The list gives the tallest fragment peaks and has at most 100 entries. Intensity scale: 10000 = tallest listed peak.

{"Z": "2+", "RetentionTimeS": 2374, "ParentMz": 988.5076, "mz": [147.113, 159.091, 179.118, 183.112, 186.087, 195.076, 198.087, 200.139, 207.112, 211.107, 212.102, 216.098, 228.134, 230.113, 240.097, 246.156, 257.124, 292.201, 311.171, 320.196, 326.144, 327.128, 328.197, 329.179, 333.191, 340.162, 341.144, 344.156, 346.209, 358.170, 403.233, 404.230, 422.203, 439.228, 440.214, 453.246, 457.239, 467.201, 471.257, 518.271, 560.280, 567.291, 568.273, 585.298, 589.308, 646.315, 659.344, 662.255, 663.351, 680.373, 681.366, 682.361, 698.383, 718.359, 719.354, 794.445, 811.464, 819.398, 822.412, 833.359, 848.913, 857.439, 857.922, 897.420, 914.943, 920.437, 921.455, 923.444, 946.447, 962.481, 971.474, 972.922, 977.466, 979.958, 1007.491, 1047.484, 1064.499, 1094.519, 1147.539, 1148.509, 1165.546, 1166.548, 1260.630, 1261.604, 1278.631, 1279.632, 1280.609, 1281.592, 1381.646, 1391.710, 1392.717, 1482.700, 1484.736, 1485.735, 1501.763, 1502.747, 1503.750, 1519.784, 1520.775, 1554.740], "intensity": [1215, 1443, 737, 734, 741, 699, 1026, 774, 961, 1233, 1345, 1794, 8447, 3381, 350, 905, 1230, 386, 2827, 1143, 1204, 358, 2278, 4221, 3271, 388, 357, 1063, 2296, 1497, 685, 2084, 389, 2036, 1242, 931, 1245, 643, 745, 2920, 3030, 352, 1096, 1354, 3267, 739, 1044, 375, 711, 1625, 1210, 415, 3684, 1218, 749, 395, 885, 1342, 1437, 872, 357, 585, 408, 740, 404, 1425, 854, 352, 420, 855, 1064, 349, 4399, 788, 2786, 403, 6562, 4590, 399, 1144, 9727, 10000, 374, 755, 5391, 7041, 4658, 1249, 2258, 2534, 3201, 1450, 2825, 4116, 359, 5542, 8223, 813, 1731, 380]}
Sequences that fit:
1) LNQ[Deamidated]VIFPVSYNDKFYK	probable, 90%
Molecular formula: C95H138N20O26 | Monoisotopic mass: 1975.0091 Da | Precursor mass error: -4.3 ppm | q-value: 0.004 | Organism: Homo sapiens | Stretches of unproven order: L1-N2, Q3-V4, I5-F6, P7-V8, Y10-D12, F14-Y15
Peak identities: 228.134: b2; 1503.750: y12-NH3; 1064.499: y8; 1502.747: b13-NH3; 977.466: y7; 329.179: a3; 698.383: b6-H2O; 1392.717: b12 isotope; 1391.710: b12; 1520.775: y12; 358.170: int NDK; 457.239: y3; 440.214: y3-NH3; 211.107: b2-NH3; 147.113: y1; 1519.784: b13; 200.139: a2; 682.361: y5-H2O; 1047.484: y8-NH3; 1260.630: y10; 1501.763: b13-H2O; 923.444: y15-NH3(2+)

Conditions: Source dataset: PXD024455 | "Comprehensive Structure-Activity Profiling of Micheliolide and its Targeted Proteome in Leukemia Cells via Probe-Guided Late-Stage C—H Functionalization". The sample was sourced from Homo sapiens. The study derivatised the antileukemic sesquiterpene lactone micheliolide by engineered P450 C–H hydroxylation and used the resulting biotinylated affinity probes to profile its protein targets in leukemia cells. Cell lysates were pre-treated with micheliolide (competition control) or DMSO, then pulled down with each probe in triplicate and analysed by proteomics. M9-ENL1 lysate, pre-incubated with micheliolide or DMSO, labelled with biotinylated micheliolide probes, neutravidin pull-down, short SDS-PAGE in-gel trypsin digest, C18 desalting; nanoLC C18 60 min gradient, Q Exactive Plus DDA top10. Sample details: strain: M9-ENL1; material: cell lysate; extract: neutravidin pull-down with biotinylated micheliolide probe. Digestion enzyme: trypsin. How were the spectra acquired? On Q Exactive Plus, using HCD.